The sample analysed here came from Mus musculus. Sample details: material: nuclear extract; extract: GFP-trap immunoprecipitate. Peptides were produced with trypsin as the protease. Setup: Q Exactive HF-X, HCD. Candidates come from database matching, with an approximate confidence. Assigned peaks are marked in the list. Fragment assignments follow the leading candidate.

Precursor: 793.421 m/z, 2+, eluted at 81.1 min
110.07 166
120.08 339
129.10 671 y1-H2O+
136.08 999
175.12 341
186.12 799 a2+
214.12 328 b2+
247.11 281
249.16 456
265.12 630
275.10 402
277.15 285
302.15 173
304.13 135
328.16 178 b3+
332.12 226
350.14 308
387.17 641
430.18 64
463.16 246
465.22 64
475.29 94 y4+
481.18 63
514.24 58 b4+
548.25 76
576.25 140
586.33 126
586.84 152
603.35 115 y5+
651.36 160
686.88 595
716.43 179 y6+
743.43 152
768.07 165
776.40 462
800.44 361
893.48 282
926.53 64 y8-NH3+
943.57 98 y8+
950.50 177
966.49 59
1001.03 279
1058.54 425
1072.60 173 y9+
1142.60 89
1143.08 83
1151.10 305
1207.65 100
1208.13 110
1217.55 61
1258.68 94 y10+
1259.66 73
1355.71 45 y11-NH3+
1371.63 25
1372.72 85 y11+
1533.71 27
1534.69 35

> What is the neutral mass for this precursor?
1584.827 Da, where the mass equals 2 times (m/z − 1.00728).

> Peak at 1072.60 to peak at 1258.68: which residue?
They sit 186.08 apart, and that matches tryptophan (W) (residue mass 186.08).

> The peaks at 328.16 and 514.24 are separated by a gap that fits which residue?
The interval measures 186.08 and matches tryptophan (W), residue mass 186.08.

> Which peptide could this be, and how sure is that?
NVNWEQVIQQVTK
Estimated confidence: high

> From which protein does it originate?
Zinc finger protein 106 (Znf106, O88466), residues 805 to 817 (not unique: other genes encoding it, 1).

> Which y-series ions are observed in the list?
y4, y5, y6, y8, y9, y10 and y11.